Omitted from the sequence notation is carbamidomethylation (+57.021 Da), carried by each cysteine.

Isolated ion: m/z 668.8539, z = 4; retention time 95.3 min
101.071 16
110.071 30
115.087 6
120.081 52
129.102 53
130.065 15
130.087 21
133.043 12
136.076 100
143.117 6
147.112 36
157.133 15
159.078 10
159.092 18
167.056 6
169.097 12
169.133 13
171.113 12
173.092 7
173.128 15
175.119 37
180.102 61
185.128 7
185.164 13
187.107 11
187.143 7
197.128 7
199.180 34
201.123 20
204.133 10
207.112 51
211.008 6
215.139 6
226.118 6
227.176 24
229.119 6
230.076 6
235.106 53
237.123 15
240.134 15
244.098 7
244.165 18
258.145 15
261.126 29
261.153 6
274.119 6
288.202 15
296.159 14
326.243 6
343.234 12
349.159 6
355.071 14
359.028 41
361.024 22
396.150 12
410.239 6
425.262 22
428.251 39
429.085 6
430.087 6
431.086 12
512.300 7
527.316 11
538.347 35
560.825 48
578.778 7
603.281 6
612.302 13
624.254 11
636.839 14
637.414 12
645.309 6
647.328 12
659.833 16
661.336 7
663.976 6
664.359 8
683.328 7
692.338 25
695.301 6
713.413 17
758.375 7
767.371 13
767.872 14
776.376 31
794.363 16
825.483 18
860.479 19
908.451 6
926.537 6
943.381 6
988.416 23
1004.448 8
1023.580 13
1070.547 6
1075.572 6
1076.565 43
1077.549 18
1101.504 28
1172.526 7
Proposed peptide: EEHEVAVLGAPHNPAPPTSTVIHIR via the M+1 peak (0.90)
Modifications: none
Elemental formula: C118H187N35O36
Explained intensity: 24%
Backbone bonds with an ion: 15 of 24
Source protein: Interferon-induced transmembrane protein 3 (IFITM3, Q01628)
Precursor neutral mass: 2671.386 Da (M+1 peak)
Peaks accounted for: 560.83 y10++, 175.12 y1, 538.35 y4, 776.38 b15++, 110.07 H immonium, 692.34 b13++, 425.26 y3, 825.48 y7, 794.36 b7, 288.20 y2, 296.16 internal PPT, 767.87 b15-NH3++, 767.37 b15-H2O++, 1023.58 y9, 396.15 b3, 637.41 y5, 624.25 b5, 664.36 precursor-NH3++++, 512.30 y9++, 683.33 b13-H2O++, 349.16 internal PHN, 645.31 b19+++, 226.12 internal GAP, 926.54 y8, 695.30 b6

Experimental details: The sample analysed here came from Homo sapiens. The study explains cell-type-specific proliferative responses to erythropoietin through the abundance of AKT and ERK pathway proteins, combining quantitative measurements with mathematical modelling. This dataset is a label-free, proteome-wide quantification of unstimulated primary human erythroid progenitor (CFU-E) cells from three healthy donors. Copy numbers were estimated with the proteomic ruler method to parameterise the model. Experimental condition: strain: primary erythroid progenitor (CFU-E) cells; material: whole cell lysate; clinical group: healthy donor; treatment: unstimulated, growth factor deprived; method: label-free LC-MS/MS, Q Exactive. Enzyme: trypsin. Fragmentation = HCD.